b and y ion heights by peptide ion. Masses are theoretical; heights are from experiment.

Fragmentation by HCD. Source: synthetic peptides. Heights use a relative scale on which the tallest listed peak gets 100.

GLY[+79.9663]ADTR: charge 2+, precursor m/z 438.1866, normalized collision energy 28
171.113		15 <b2>
175.119		9 <y1>
276.167		92 <y2>
391.194		11 <y3>
409.676		16 <y6 2+>
414.142		17 <b3>
462.231		27 <y4>
485.180		2 <b4>
600.207		3 <b5>
705.260		100 <y5>

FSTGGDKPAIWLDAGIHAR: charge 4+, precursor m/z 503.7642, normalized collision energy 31
175.119		12 <y1>
192.111		10 <y3 2+>
235.108		22 <b2>
246.156		11 <y2>
248.653		4 <y4 2+>
277.164		13 <y5 2+>
312.682		39 <y6 2+>
346.854		1 <y9 3+>
370.196		16 <y7 2+>
383.215		35 <y3>
426.738		22 <y8 2+>
440.579		2 <y12 3+>
496.299		10 <y4>
519.778		18 <y9 2+>
540.627		2 <y15 3+>
553.320		44 <y5>
559.634		10 <y16 3+>
576.320		2 <y10 2+>
622.327		4 <y18 3+>
624.358		46 <y6>
660.365		10 <y12 2+>
693.320		1 <b7>
730.364		3 <b14 2+>
739.385		100 <y7>
810.436		2 <y15 2+>
838.947		9 <y16 2+>
852.469		38 <y8>
861.410		3 <b9>
974.494		4 <b10>
1038.548		14 <y9>
1151.632		1 <y10>
1319.722		3 <y12>

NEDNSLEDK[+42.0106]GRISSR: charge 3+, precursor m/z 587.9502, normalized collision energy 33
175.119		6 <y1>
244.093		30 <b2>
338.198		4 <y6 2+>
349.183		3 <y3>
359.120		6 <b3>
423.251		39 <y7 2+>
462.267		2 <y4>
480.765		22 <y8 2+>
545.286		50 <y9 2+>
601.828		40 <y10 2+>
645.344		33 <y11 2+>
702.365		49 <y12 2+>
759.879		100 <y13 2+>
824.400		5 <y14 2+>

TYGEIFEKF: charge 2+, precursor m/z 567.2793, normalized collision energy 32
166.086		21 <y1>
265.118		34 <b2>
294.181		52 <y2>
322.140		14 <b3>
423.224		18 <y3>
435.224		1 <y7 2+>
451.182		9 <b4>
516.755		3 <y8 2+>
564.266		2 <b5>
570.292		33 <y4>
683.376		20 <y5>
711.335		2 <b6>
812.419		9 <y6>
869.440		100 <y7>
968.472		1 <b8>
1032.504		9 <y8>

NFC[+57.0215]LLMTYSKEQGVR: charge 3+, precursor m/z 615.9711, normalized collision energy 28
175.119		5 <y1>
262.119		17 <b2>
331.209		2 <y3>
402.222		3 <y7 2+>
422.149		12 <b3>
459.267		5 <y4>
483.754		6 <y8 2+>
534.278		13 <y9 2+>
588.310		11 <y5>
599.798		37 <y10 2+>
656.340		33 <y11 2+>
712.882		54 <y12 2+>
716.405		3 <y6>
792.897		100 <y13 2+>
803.437		12 <y7>
866.431		10 <y14 2+>
966.500		10 <y8>
1067.548		16 <y9>
1198.589		8 <y10>
1311.673		3 <y11>

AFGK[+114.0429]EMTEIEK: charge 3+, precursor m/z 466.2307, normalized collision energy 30
147.113		38 <y1>
219.113		40 <b2>
259.640		2 <b4 2+>
276.155		41 <y2>
310.169		6 <y5 2+>
324.161		3 <b5 2+>
375.689		5 <y6 2+>
389.239		51 <y3>
440.205		2 <b7 2+>
518.272		47 <b4>
561.268		47 <b9 2+>
589.790		32 <y9 2+>
619.330		98 <y5>
647.315		13 <b5>
663.324		18 <y10 2+>
750.370		58 <y6>
778.355		5 <b6>
879.403		100 <b7>
1121.530		3 <b9>

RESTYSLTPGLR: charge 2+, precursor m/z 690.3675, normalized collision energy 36
175.119		100 <y1>
286.151		12 <b2>
442.277		40 <y4>
469.733		4 <b8 2+>
543.325		8 <y5>
637.294		8 <b5>
656.409		10 <y6>
724.326		20 <b6>
743.441		18 <y7>
837.410		25 <b7>
906.504		11 <y8>
938.458		63 <b8>
1007.552		13 <y9>
1092.532		21 <b10>
1094.584		43 <y10>
1205.616		28 <b11>
1223.627		39 <y11>

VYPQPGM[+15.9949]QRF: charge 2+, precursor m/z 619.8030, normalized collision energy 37
166.086		1 <y1>
263.139		7 <b2>
322.187		2 <y2>
376.181		15 <y6 2+>
450.246		5 <y3>
488.737		6 <y8 2+>
654.303		8 <y5>
751.356		100 <y6>
879.414		5 <y7>
976.467		15 <y8>

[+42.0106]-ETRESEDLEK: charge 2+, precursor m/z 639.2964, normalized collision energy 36
147.113		86 <y1>
273.108		2 <b2>
276.155		30 <y2>
389.239		19 <y3>
429.209		6 <b3>
504.266		4 <y4>
553.770		15 <y9 2+>
558.252		4 <b4>
645.284		3 <b5>
720.341		2 <y6>
774.326		10 <b6>
849.384		2 <y7>
889.353		100 <b7>
1002.437		16 <b8>
1131.480		4 <b9>

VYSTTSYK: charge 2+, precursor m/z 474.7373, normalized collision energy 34
147.113		9 <y1>
263.139		12 <b2>
310.176		23 <y2>
350.171		1 <b3>
397.208		21 <y3>
498.256		17 <y4>
599.304		14 <y5>
686.336		100 <y6>
849.399		38 <y7>

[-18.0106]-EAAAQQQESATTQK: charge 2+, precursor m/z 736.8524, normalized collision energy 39
147.113		33 <y1>
183.076		12 <b2>
254.114		96 <b3>
275.171		37 <y2>
325.151		100 <b4>
376.219		76 <y3>
453.209		30 <b5>
477.267		56 <y4>
548.304		36 <y5>
581.268		16 <b6>
635.336		67 <y6>
764.378		41 <y7>
892.437		28 <y8>
1020.496		15 <y9>